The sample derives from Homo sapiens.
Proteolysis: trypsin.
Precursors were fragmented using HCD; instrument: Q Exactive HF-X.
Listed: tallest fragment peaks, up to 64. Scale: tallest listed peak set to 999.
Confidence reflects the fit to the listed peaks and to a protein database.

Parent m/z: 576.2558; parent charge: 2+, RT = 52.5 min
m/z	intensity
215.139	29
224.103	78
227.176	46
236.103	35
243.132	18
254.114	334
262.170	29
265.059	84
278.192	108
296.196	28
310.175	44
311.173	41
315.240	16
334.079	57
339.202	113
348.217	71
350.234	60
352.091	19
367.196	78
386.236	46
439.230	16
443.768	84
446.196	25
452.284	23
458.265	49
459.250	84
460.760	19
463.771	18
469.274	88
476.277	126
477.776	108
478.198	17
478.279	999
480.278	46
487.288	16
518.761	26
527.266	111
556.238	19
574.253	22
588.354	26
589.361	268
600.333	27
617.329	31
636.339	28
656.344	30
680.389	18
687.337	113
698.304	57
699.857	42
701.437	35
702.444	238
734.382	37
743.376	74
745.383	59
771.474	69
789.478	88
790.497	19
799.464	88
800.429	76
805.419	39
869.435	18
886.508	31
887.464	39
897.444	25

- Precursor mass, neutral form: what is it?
  1150.497 Da = 2 × (m/z − 1.00728).

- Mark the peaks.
  int LL = 227.176, b3-H3PO4 = 254.114, y3-NH3 = 262.170, b2 = 265.059, b3-H2O = 334.079, y4-H3PO4 = 348.217, b3 = 352.091, b4-H3PO4 = 367.196, y9-H3PO4++ = 443.768, y4 = 446.196, y5-H3PO4 = 476.277, b5-H3PO4 = 480.278, precursor-H3PO4++ = 527.266, y5-H2O = 556.238, y5 = 574.253, y6-H3PO4 = 589.361, y6 = 687.337, y7-H3PO4 = 702.444, y8-H3PO4 = 789.478, y7 = 800.429, y8-H2O = 869.435, y8 = 887.464

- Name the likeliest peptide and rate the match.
  S(+79.97)PSLLQS(+79.97)GAK(+4.03)
Estimated confidence: 0.99
Competing matches: none in contention

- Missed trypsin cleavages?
  No.

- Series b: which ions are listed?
  b2 and b3.